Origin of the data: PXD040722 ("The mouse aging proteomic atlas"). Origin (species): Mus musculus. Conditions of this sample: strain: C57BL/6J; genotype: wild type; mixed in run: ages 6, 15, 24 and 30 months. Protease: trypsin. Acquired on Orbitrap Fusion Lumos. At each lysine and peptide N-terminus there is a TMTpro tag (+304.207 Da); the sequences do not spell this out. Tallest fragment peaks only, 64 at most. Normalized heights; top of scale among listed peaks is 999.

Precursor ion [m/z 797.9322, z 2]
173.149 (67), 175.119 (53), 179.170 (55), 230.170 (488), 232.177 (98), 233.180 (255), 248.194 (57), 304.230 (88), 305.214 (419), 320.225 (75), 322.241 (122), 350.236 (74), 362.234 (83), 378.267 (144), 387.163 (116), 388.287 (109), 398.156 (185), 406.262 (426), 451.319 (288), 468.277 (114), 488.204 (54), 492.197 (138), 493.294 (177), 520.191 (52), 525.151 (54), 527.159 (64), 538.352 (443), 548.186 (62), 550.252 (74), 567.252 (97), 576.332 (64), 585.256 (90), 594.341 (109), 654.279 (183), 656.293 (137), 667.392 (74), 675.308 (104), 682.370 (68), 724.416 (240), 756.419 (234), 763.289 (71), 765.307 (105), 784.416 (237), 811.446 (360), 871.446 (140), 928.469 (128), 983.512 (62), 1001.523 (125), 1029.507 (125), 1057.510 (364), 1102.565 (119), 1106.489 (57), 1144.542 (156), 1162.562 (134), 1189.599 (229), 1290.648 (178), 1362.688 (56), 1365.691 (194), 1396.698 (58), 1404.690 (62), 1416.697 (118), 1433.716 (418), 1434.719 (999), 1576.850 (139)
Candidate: TSTW(kyn)SGESK
Est. probability: 90%
Mods: oxidation to kynurenine on W4; Monoisotopic mass: 1593.8495 Da; Bond coverage: 8 of 8; Order not fixed by the main ion series: none
Fragment annotation:
173.149 67 n/a
175.119 53 n/a
179.170 55 n/a
230.170 488 n/a
232.177 98 n/a
233.180 255 n/a
248.194 57 n/a
304.230 88 n/a
305.214 419 whole tag
320.225 75 n/a
322.241 122 n/a
350.236 74 n/a
362.234 83 n/a
378.267 144 a1
387.163 116 n/a
388.287 109 n/a
398.156 185 n/a
406.262 426 b1
451.319 288 y1
468.277 114 n/a
488.204 54 n/a
492.197 138 n/a
493.294 177 b2
520.191 52 n/a
525.151 54 n/a
527.159 64 n/a
538.352 443 y2
548.186 62 n/a
550.252 74 n/a
567.252 97 n/a
576.332 64 b3-18
585.256 90 n/a
594.341 109 b3
654.279 183 n/a
656.293 137 n/a
667.392 74 y3
675.308 104 n/a
682.370 68 n/a
724.416 240 y4
756.419 234 a4
763.289 71 n/a
765.307 105 n/a
784.416 237 b4
811.446 360 y5
871.446 140 b5
928.469 128 b6
983.512 62 y6-18
1001.523 125 y6
1029.507 125 n/a
1057.510 364 b7
1102.565 119 y7
1106.489 57 n/a
1144.542 156 b8
1162.562 134 n/a
1189.599 229 y8
1290.648 178 n/a
1362.688 56 n/a
1365.691 194 n/a
1396.698 58 n/a
1404.690 62 n/a
1416.697 118 n/a
1433.716 418 n/a
1434.719 999 n/a
1576.850 139 n/a